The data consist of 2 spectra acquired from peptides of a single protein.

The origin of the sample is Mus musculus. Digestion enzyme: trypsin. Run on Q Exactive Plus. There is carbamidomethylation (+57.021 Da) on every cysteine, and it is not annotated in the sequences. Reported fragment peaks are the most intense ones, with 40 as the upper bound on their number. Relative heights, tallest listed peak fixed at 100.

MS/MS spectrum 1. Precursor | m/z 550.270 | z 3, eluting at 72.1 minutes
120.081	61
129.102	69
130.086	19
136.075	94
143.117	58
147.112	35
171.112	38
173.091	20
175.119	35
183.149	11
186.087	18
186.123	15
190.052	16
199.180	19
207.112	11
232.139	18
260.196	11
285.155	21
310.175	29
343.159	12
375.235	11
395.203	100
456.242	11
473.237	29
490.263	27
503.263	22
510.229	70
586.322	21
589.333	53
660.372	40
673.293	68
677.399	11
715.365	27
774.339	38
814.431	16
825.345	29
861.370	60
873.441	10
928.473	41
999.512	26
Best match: KFVDVAQSTYDYGR
Assignment confidence: secure, 99%
What each peak is:
y1 175.119
y2 232.139
y3 395.203
y4 510.229
y5 673.293
y6 774.339
y7 861.370
b3 375.235
b4 490.263
b5 589.333
b6 660.372
b4-NH3 473.237
int(VA-CO) 143.117
int(VA) 171.112
Imm-F 120.081
Imm-Y 136.075

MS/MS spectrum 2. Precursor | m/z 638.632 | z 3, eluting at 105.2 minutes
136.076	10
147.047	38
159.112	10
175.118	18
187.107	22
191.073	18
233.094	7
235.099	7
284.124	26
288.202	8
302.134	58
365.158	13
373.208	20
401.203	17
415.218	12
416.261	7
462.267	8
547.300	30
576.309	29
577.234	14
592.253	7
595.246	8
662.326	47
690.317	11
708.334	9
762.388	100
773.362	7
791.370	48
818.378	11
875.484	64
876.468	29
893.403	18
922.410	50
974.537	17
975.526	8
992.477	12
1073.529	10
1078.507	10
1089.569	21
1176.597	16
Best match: ENVDHIQGVMEDMQLR
Assignment confidence: secure, 99%
What each peak is:
y1 175.118
y2 288.202
y3 416.261
y4 547.300
y5 662.326
y6 791.370
y7 922.410
y9 1078.507
b5 595.246
b6 708.334
b8 893.403
b9 992.477
y6-H2O 773.362
b5-H2O 577.234
b6-H2O 690.317
b7-H2O 818.378
Probable second peptide in the scan: VSDVIWNSLSR [z=2] - b2 187.107, b3 302.134, b4 401.203, y4 462.267, y5 576.309, y6 762.388, y8 974.537, y9 1089.569, y10 1176.597

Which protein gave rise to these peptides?
SEC14 domain and spectrin repeat-containing protein 1 (Sestd1, Q80UK0).

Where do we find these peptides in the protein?
ENVDHIQGVMEDMQLR (463-478), KFVDVAQSTYDYGR (543-556).

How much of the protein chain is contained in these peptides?
Coverage: 30 of 696 residues, 4%.